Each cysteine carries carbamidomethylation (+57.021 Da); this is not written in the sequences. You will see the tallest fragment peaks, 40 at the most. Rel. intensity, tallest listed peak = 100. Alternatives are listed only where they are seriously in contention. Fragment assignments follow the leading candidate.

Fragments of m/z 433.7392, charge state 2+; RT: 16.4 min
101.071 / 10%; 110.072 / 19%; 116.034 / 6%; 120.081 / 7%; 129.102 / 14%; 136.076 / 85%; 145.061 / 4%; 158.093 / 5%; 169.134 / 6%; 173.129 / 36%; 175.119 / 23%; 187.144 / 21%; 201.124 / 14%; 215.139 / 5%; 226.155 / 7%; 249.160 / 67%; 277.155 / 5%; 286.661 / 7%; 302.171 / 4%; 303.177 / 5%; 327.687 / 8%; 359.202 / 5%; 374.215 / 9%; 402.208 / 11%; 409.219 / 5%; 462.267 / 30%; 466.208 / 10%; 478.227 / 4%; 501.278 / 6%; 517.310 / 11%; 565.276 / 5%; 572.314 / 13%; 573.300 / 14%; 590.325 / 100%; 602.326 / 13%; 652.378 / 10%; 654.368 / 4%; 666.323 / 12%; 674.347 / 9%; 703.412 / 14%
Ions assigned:
* 175.12 = y(1)
* 462.27 = y(4)
* 590.33 = y(5)
* 703.41 = y(6)
* 277.16 = b(2)
* 158.09 = y(1)-NH3
* 572.31 = y(5)-H2O
* 573.30 = y(5)-NH3
* 286.66 = y(5)-H2O^2
* 674.35 = b(6)-H2O
* 249.16 = a(2)
* 173.13 = int. TV-CO
* 201.12 = int. TV
* 101.07 = imm Q
* 136.08 = imm Y
Interpretation: YIQSTVR (98%)
Monoisotopic mass: 865.4658 Da
Error: -2.2 ppm
Matched intensity: 67%
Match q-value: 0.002
Source protein: Probable conserved Mce associated transmembrane protein (Rv0176, O07420)
Protein positions: 288-294
Organism: Mycobacterium tuberculosis
Observed mass: 865.464 Da
Order not fixed by the main ion series: S4-V6

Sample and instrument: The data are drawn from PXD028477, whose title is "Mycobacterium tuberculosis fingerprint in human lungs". Species listed for the study: Homo sapiens and Mycobacterium tuberculosis H37Rv. Sample conditions: material: exhaled breath condensate; extract: total protein, trypsin digest. The peptides result from digestion with trypsin. MS/MS acquired on Q Exactive HF-X.